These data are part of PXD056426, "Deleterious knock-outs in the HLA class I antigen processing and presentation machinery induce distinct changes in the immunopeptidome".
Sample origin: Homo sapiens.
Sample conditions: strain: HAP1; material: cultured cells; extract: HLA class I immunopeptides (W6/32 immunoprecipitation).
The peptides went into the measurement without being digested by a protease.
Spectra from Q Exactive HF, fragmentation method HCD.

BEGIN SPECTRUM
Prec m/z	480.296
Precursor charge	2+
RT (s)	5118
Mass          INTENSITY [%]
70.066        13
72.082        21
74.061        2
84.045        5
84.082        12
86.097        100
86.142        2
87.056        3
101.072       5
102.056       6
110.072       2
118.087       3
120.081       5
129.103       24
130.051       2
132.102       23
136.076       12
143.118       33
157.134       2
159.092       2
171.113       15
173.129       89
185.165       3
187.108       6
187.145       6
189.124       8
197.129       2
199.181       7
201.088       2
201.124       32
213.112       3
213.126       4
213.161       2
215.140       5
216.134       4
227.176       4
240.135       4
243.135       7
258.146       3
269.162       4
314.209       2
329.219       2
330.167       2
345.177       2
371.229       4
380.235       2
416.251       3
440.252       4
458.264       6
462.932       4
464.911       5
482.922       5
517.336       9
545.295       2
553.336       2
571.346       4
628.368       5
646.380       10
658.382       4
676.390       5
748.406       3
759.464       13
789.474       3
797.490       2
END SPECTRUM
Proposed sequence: SLLEKSLGL, probability 90%
Modifications: none
Molecular formula: C43H78N10O14
Matched intensity: 66%
Bonds covered: 7 of 8
Order not shown by the fragments: S1-L2
Peak identities:
y1 +L: 132.102
y2 +G: 189.124
y5 +KSL: 517.336
y6 +E: 646.380
y7 +L: 759.464
y7^2+: 380.235
b2 +SL: 201.124
b3 +L: 314.209
b5 +EK: 571.346
b6 +S: 658.382
y2-18: 171.113
y4-18: 371.229
y6-18: 628.368
b5-18: 553.336
a2: 173.129
int LL-28: 199.181
int LE-28: 215.140
int KS: 216.134
int LL: 227.176
int EK-18: 240.135
int LE: 243.135
int EK: 258.146
int KSL: 329.219
int EKS: 345.177
int LEKS: 458.264
imm(E-18): 84.045
imm(K-17): 84.082
imm(L/I): 86.097
imm(E): 102.056